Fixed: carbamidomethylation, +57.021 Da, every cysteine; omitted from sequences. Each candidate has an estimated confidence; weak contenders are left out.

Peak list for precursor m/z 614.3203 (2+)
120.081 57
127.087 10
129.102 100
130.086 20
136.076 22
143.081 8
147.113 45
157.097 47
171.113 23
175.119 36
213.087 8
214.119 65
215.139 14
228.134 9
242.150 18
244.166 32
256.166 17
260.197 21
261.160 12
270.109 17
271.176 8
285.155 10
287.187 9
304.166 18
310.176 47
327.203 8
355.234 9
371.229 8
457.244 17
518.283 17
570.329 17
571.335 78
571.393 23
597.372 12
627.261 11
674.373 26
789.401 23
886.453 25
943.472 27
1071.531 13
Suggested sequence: [Carbamyl]-LGAGPDGVEEIK
Posterior probability: 99%
Elemental formula: C52H86N14O20
Monoisotopic mass: 1226.6143 Da
Mass error: +9.6 ppm
Share of listed intensity explained: 49%
Backbone bonds with an ion: 9 of 11
From protein: Ribosomal protein S6 kinase alpha-3 (RPS6KA3, P51812)
Location: 311-322
Organism: Homo sapiens
Residues whose order the peaks leave open: G7-V8
Peak identities: 129.102 a1; 214.119 b2; 157.097 b1; 147.113 y1; 943.472 y9; 674.373 y6; 886.453 y8; 789.401 y7; 260.197 y2; 130.086 y1-NH3; 518.283 y4; 270.109 int GPD; 1071.531 y11; 627.261 int PDGVEE; 285.155 b3; 371.229 y3-H2O; 213.087 int PD

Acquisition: Sample: Homo sapiens. The sample was digested using trypsin. Peptide fragmentation: HCD.